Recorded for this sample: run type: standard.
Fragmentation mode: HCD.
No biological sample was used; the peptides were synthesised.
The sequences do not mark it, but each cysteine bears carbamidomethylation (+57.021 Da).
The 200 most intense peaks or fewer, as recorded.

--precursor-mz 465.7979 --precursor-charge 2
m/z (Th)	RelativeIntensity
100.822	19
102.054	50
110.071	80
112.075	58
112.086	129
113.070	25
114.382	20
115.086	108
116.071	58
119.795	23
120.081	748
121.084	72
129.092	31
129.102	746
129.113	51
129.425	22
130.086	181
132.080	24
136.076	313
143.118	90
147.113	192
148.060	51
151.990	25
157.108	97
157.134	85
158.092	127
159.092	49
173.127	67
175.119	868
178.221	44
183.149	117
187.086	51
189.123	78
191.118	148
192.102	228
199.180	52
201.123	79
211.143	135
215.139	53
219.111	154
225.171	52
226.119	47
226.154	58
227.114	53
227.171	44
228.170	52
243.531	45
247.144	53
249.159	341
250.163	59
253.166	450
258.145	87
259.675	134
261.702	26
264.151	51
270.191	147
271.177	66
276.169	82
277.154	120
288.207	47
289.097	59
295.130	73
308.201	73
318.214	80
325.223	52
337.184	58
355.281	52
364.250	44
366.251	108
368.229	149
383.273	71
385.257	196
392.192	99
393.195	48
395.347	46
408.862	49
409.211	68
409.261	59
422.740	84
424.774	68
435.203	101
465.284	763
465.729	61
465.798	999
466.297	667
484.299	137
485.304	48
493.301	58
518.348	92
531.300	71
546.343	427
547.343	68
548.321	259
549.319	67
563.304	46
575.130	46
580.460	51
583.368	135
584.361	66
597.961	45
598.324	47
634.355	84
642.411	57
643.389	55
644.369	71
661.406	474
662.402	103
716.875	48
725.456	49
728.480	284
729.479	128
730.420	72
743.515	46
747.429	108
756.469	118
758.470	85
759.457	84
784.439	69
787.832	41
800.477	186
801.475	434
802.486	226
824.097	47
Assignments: 175.119 y1, 288.207 y2, 385.257 y3, 548.321 y4, 661.406 y5, 409.261 y6(2+), 270.191 b2, 383.273 b3, 546.343 b4, 643.389 b5, 756.469 b6, 157.108 y1-18, 158.092 y1-17, 271.177 y2-17, 368.229 y3-17, 531.300 y4-17, 644.369 y5-17, 800.477 y6-17, 253.166 b2-17, 366.251 b3-17, 355.281 a3, 518.348 a4, 728.480 a6, 465.798 parent(2+), 112.086 immonium R-17, 129.113 immonium R, 136.076 immonium Y, 466.297 parent(2+)+i, 547.343 b4+i, 549.319 y4+i, 729.479 a6+i
Best hit: LRIYPLR
Conf.: very strong
Modifications: none
Molecular formula: C44H75N13O9
Calculated monoisotopic mass: 929.5811 Da
Mass error: +0.2 ppm
Bond coverage: 6 of 6
Precursor neutral mass: 929.581 Da